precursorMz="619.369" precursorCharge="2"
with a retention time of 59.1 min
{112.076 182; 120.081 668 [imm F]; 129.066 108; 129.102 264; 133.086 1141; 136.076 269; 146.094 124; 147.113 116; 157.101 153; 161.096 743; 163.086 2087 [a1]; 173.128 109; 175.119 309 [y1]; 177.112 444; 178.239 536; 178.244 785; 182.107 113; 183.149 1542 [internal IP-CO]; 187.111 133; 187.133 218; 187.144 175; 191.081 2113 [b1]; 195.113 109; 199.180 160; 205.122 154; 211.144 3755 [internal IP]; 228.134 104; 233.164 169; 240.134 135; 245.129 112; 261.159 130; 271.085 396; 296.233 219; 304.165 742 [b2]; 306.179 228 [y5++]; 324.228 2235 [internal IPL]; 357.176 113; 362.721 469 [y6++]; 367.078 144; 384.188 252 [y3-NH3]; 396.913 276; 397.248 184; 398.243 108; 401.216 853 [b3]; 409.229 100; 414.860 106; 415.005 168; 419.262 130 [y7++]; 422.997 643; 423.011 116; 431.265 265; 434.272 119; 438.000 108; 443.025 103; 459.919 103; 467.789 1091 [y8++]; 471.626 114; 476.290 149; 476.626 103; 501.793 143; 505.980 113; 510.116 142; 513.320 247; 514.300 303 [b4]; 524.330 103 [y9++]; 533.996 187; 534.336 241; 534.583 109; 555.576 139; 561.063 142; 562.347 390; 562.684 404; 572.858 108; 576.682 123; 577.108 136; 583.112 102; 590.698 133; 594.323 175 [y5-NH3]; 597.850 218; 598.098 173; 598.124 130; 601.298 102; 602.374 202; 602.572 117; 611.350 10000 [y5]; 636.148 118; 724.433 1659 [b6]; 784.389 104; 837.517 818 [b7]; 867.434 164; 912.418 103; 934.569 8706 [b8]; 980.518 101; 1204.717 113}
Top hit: [+43.0058]-FIPLIPIPER
ID confidence: fairly high
Modified residues: carbamylation on the N-terminus; Monoisotopic mass: 1236.7230 Da; Cleavages seen: 9 of 9; Protein: Contactin-1 (CNTN1, Q12860); Residues: 226-235; Neutral mass: 1236.723 Da

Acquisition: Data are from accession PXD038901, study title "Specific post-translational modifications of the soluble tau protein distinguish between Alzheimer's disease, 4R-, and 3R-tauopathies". Species sampled: Homo sapiens. Conditions of this sample: material: post mortem brain cortex. The proteins underwent trypsin digestion. Run on Orbitrap Fusion Lumos, fragmented with HCD.